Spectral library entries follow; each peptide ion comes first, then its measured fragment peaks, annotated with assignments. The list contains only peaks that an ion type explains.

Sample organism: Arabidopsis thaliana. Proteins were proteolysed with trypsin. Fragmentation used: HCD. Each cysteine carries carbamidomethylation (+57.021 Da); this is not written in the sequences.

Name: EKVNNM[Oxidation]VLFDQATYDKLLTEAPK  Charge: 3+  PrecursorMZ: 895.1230
-----
120.081 Th / 23 imm(F)
129.102 Th / 100 y1-18
130.086 Th / 12 y1-17
136.076 Th / 7 imm(Y)
147.113 Th / 20 y1
226.155 Th / 19 y2-18
240.134 Th / 38 b2-18
244.094 Th / 6 int. DQ
244.165 Th / 74 y2
258.145 Th / 15 b2
262.085 Th / 5 int. NM[Oxidation]
315.203 Th / 22 y3
339.203 Th / 16 b3-18
357.214 Th / 28 b3
361.151 Th / 5 int. NM[Oxidation]V
376.130 Th / 5 int. NNM[Oxidation]
391.158 Th / 5 int. FDQ
545.292 Th / 8 y5
639.850 Th / 6 y11^2+
658.374 Th / 6 y6
730.884 Th / 6 y13-17^2+
771.454 Th / 7 y7
796.908 Th / 5 y14^2+
870.451 Th / 4 y15^2+
899.555 Th / 17 y8
-----
Match confidence: confident

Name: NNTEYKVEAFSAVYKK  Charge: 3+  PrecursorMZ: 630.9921
-----
120.081 Th / 64 imm(F)
129.103 Th / 100 y1-18
130.087 Th / 9 y1-17
136.076 Th / 29 imm(Y)
147.113 Th / 15 y1
159.077 Th / 7 int. SA
201.124 Th / 8 int. VE-28
212.067 Th / 36 b2-17
229.093 Th / 24 b2
229.118 Th / 5 int. VE
231.098 Th / 8 int. TE
257.197 Th / 6 y2-18
258.145 Th / 11 int. SAV
275.208 Th / 18 y2
292.166 Th / 56 int. YK
312.132 Th / 5 b3-18
330.143 Th / 6 b3
391.236 Th / 6 int. YKV
428.250 Th / 5 int. KVEA
438.271 Th / 21 y3
537.339 Th / 16 y4
608.378 Th / 13 y5
695.410 Th / 28 y6
842.484 Th / 12 y7
913.513 Th / 10 y8
1141.632 Th / 7 y10
1142.633 Th / 8 y10 isotope
-----
Match confidence: confident